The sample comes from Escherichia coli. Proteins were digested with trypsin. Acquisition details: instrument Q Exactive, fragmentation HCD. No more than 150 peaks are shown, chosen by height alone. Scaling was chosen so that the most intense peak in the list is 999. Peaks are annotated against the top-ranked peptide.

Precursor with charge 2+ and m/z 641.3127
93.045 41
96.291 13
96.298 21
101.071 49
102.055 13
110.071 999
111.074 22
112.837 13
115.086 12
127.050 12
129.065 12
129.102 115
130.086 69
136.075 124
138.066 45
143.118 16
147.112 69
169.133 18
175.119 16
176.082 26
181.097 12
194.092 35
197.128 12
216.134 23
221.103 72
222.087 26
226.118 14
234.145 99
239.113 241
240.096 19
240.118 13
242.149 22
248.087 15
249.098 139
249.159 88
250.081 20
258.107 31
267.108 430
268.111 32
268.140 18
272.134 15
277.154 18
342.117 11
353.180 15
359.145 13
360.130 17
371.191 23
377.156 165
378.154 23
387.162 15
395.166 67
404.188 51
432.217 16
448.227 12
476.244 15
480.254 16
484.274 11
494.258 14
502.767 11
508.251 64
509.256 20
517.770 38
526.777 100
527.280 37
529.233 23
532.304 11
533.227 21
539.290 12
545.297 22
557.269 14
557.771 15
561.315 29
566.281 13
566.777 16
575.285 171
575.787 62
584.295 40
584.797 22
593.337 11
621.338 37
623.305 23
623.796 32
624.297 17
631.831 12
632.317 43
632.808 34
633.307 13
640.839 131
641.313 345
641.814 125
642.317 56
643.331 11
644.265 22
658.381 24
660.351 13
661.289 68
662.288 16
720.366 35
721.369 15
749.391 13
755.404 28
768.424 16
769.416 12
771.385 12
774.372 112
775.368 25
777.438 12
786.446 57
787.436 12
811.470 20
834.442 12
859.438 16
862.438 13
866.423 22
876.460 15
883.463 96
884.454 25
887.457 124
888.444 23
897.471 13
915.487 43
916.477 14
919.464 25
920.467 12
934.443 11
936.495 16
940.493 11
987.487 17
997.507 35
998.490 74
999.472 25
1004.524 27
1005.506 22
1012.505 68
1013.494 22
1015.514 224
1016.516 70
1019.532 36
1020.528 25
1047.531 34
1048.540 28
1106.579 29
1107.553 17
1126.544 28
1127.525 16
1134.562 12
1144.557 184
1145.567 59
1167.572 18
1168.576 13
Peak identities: [(248.09, "y3 +N[+0.9840]GG"), (404.19, "y4 +R"), (533.23, "y5 +E"), (661.29, "y6 +Q"), (774.37, "y7 +L"), (887.46, "y8 +L"), (1015.51, "y9 +Q"), (1144.56, "y10 +E"), (267.11, "b2 +HE"), (395.17, "b3 +Q"), (508.25, "b4 +L"), (621.34, "b5 +L"), (749.39, "b6 +Q"), (517.77, "b8^2 +ER"), (575.29, "b9^2 +N[+0.9840]"), (387.16, "y4-17"), (644.27, "y6-17"), (997.51, "y9-18"), (998.49, "y9-17"), (1126.54, "y10-18"), (1127.53, "y10-17"), (249.10, "b2-18"), (377.16, "b3-18"), (566.28, "b9-18^2"), (566.78, "b9-17^2"), (239.11, "a2"), (480.25, "a4"), (593.34, "a5"), (641.31, "parent^2"), (240.10, "int(EQ-18)"), (242.15, "int(QL)"), (258.11, "int(EQ)"), (272.13, "int(RN[+0.9840])"), (353.18, "int(EQL-18)"), (371.19, "int(EQL)"), (484.27, "int(EQLL)"), (529.23, "int(QERN[+0.9840])"), (101.07, "Imm-Q"), (102.06, "Imm-E"), (110.07, "Imm-H"), (111.07, "Imm-H isotope"), (240.12, "a2 isotope"), (268.11, "b2 isotope"), (509.26, "b4 isotope"), (575.79, "b9^2 isotope"), (641.81, "parent^2 isotope"), (642.32, "parent^2 2nd isotope"), (662.29, "y6 isotope"), (1016.52, "y9 isotope"), (1145.57, "y10 isotope")]
Proposed peptides: {"HEQLLQERN[+0.9840]GG": "secure"}
Molecular formula: C52H84N18O20 | Precursor mass error: -0.1 ppm | Matched intensity: 61% | Protein: Glycerol-3-phosphate transporter (glpT, P08194) | Organism: Escherichia coli | Residues whose order the peaks leave open: none